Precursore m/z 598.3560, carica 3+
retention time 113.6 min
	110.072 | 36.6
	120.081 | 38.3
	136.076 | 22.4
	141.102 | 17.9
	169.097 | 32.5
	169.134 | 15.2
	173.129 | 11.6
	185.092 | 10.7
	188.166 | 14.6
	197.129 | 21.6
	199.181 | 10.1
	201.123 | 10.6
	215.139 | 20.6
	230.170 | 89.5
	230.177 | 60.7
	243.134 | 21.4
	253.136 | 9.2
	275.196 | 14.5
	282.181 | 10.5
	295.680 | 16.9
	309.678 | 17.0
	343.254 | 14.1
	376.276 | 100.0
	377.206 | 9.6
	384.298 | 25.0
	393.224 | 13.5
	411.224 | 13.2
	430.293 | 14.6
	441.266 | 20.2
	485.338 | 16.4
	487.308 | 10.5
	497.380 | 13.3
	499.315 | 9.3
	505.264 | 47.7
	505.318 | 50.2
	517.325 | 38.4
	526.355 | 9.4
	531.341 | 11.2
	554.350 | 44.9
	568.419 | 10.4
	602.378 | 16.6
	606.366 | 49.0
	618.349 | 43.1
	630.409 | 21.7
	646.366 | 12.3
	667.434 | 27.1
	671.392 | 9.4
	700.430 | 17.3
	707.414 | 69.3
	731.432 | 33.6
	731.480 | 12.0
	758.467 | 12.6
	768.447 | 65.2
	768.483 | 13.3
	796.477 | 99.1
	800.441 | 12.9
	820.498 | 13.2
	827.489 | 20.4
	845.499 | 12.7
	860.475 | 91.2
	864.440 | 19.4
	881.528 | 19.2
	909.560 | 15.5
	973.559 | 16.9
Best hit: (+229.16)-M(+15.99)QLLEIITTEK(+229.16)
Confidence: near certain
PTMs: a TMT 6/10/11-plex tag on the N-terminus, oxidation on M1 and a TMT 6/10/11-plex tag on K11
Theoretical neutral mass: 1792.0422 Da
Explained intensity: 49%
Protein: Trifunctional enzyme subunit alpha, mitochondrial (HADHA, P40939)
Residues whose order the peaks leave open: none
What each peak is:
mz,ion
376.276,y1
796.477,b5-64
860.475,b5
230.170,tag ion
707.414,y4
505.318,y2
606.366,y3
505.264,b2
554.350,b3-64
618.349,b3
731.432,b4
667.434,b4-64
441.266,b2-64
973.559,b6
909.560,b6-64
820.498,y5
487.308,y2-18
377.206,b1

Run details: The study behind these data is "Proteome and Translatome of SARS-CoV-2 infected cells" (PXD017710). The sample comes from Homo sapiens. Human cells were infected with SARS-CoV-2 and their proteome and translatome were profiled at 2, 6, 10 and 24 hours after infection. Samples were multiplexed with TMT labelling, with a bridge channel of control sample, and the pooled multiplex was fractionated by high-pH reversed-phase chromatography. Sample conditions: run type: fraction series; material: cells; fraction: 7. The peptides result from digestion with trypsin. Mass spectrometer Q Exactive HF, fragmentation HCD.